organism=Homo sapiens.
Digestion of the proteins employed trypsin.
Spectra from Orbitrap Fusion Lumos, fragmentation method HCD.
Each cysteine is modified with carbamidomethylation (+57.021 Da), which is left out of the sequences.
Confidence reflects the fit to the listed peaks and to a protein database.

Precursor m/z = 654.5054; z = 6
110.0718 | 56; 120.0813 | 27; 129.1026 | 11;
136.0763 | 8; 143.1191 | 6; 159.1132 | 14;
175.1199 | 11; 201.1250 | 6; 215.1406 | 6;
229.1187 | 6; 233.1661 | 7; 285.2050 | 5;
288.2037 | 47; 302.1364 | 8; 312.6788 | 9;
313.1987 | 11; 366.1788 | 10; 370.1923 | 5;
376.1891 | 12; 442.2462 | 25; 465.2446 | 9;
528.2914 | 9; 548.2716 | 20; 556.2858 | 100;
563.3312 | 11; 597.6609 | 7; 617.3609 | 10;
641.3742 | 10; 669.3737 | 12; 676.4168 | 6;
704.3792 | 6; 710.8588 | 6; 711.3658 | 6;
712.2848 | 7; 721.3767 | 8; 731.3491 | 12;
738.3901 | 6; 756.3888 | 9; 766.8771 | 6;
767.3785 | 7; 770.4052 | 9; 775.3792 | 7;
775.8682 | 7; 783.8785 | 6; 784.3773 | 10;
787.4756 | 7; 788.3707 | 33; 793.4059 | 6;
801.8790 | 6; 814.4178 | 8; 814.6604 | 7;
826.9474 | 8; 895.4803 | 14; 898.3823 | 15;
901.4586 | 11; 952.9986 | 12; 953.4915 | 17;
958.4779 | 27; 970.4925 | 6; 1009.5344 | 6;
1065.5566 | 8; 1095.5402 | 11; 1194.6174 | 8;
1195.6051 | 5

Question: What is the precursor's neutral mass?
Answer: Multiplying (m/z − 1.00728) by 6 gives a neutral mass of 3920.989 Da.

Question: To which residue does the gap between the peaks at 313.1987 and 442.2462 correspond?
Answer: Observed 129.0475, residue mass 129.0426, matched to glutamate (E).

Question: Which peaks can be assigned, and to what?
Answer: y(1) 175.1199 | y(2) 288.2037 | y(6) 731.3491 | y(6)^2 366.1788 | y(7) 788.3707 | y(8) 901.4586 | y(9) 958.4779 | y(10) 1095.5402 | y(10)^2 548.2716 | y(11) 1194.6174 | y(14)^2 770.4052 | y(15)^2 826.9474 | y(16)^2 895.4803 | y(17)^2 952.9986 | y(18)^2 1009.5344 | b(3) 313.1987 | b(4) 442.2462 | b(5) 556.2858 | b(6) 669.3737 | b(7) 756.3888 | b(9) 970.4925 | b(14)^2 783.8785 | b(7)-H2O 738.3901 | b(7)-NH3^2 370.1923 | b(10)-H2O 1065.5566 | a(3) 285.2050 | a(5) 528.2914 | a(6) 641.3742 | internal-IS 201.1250 | internal-VE 229.1187 | internal-SVD 302.1364 | internal-VDIH 465.2446 | Imm-H 110.0718 | Imm-F 120.0813 | b(14)^2 13C 784.3773

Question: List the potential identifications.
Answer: RGVENISVDIHCGEPLQIDHLVFVVHGIGPACDLR (confident)

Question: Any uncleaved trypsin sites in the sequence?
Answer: No cut occurred after R1, so the count is 1.

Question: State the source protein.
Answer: Triacylglycerol hydrolase DDHD2 (DDHD2, O94830), residues 196 to 230.

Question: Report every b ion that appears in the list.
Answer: b3, b4, b5, b6, b7, b9 and b14.

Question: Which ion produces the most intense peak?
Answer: It is b(5) at m/z 556.2858: the first 5 residues (RGVEN), charge 1+.